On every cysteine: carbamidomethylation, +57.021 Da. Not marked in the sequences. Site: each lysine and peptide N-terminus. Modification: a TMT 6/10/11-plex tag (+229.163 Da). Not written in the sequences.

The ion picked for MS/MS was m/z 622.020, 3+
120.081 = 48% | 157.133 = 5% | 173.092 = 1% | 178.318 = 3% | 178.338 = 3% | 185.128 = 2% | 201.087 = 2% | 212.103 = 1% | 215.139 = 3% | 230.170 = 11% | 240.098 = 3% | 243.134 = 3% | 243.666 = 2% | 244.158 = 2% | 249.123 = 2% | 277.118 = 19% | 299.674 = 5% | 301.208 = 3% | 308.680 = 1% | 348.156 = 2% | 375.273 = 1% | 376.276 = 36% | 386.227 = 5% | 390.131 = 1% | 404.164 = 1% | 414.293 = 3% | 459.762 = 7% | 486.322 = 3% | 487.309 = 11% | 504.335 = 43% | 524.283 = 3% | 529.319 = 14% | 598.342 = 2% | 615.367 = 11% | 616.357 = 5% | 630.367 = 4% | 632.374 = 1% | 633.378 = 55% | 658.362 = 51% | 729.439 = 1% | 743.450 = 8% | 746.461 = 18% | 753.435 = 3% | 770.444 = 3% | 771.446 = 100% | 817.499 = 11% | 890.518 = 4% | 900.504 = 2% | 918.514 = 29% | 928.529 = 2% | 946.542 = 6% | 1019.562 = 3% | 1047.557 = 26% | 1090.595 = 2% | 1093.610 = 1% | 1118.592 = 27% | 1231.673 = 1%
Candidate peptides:
  ALDELFEAIEQK	99%
Modifications: only the fixed ones; Elemental formula: C79[13C]8H140N16[15N]2O26; Protein: Inverted formin-2 (INF2, Q27J81); Residues: 878-889; Order not fixed by the main ion series: none
Matched peaks: 376.276: y1; 504.335: y2; 633.378: y3; 746.461: y4; 817.499: y5; 946.542: y6; 1093.610: y7; 301.208: b1; 414.293: b2; 529.319: b3; 658.362: b4; 771.446: b5; 918.514: b6; 1047.557: b7; 1118.592: b8; 1231.673: b9; 486.322: y2-H2O; 487.309: y2-NH3; 244.158: y2-NH3++; 615.367: y3-H2O; 308.680: y3-NH3++; 729.439: y4-NH3; 928.529: y6-H2O; 753.435: b5-H2O; 900.504: b6-H2O; 630.367: a4; 743.450: a5; 890.518: a6; 1019.562: a7; 1090.595: a8; 157.133: int AI-CO; 173.092: int EA-CO; 185.128: int AI; 201.087: int EA; 215.139: int EL-CO; 243.134: int EL; 249.123: int FE-CO; 277.118: int FE; 348.156: int FEA; 120.081: immonium F; 230.170: cleaved tag

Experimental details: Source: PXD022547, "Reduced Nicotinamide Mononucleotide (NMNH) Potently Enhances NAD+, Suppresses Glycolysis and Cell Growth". The sample analysed here came from Homo sapiens. The sample: material: cultured cells. Proteolysis was carried out with trypsin. Peptides were fragmented with HCD and the spectra were recorded on Orbitrap Fusion Lumos.